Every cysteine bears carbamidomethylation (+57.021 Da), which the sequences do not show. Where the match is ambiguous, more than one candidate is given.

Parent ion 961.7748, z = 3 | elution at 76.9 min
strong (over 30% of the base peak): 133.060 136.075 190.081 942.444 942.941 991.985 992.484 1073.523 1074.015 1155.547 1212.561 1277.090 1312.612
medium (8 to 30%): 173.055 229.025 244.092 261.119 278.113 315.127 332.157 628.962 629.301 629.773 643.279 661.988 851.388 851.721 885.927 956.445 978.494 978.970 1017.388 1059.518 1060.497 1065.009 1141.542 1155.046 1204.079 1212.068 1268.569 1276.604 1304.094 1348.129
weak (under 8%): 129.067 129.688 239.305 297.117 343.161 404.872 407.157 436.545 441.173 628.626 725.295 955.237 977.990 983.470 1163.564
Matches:
1) PTGSYHGDSDLQLERINVYYNEAAGN	99%
Monoisotopic mass: 2882.3107 Da
Bonds covered: 13 of 25
Taxon: Homo sapiens
Stretches of unproven order: P1-S4, Y5-H6, G7-D10, L11-Q12, L13-N17
Fragment matches: 133.060 (y1), 190.081 (y2), 261.119 (y3), 332.157 (y4), 343.161 (b4), 643.279 (b6), 1017.388 (b10), 629.773 (b12++), 942.444 (b17++), 991.985 (b18++), 1073.523 (b19++), 1155.046 (b20++), 1212.068 (b21++), 1276.604 (b22++), 173.055 (y2-NH3), 244.092 (y3-NH3), 315.127 (y4-NH3), 983.470 (b18-NH3++), 1065.009 (b19-NH3++), 407.157 (int. YNE), 136.075 (Imm-Y), 942.941 (b17++ 13C), 992.484 (b18++ 13C), 1212.561 (b21++ 13C)

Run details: Source organism: Homo sapiens. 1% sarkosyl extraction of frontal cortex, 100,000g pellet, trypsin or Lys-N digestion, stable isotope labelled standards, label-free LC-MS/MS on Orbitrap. The sample: material: frontal cortex; clinical group: Alzheimer's disease. The sample was digested using Lys-N. For these measurements the instrument was Orbitrap Eclipse and fragmentation was done by HCD.